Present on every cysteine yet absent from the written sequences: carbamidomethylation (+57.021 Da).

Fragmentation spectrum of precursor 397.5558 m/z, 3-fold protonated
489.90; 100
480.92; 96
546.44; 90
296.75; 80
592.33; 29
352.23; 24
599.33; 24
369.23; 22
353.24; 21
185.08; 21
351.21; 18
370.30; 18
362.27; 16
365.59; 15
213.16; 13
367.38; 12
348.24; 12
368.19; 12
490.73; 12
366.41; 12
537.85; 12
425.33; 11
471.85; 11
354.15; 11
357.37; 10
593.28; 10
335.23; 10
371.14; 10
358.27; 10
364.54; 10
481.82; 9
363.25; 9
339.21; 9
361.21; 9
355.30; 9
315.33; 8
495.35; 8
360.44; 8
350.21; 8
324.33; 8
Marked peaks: {"185.08": "a2", "213.16": "b2", "296.75": "y5(2+)", "324.33": "b3-H2O", "361.21": "y6(2+)", "425.33": "y7(2+)", "480.92": "y8-H2O(2+)", "489.90": "y8(2+)", "495.35": "y4", "546.44": "y9(2+)", "592.33": "y5", "593.28": "y5 M+1", "599.33": "b5"}
First choice: VLEKEPHNPK - 99%
Mods: none; Elemental formula: C53H87N15O16; Theoretical neutral mass: 1189.6455 Da; Mass error: +0.0 ppm; Bonds covered: 6 of 9; From protein: peptidylprolyl isomerase (TCDM_09867, V5AP12); Location: 408-417; Organism: Trypanosoma cruzi; Neutral mass: 1189.646 Da; Stretches of unproven order: H7-K10

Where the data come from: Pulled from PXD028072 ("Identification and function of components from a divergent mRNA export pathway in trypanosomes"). This one is from Trypanosoma cruzi Dm28c. The digestion used trypsin. Run on LTQ Orbitrap XL ETD. Fragments were measured at unit resolution, so match them within 0.5 m/z.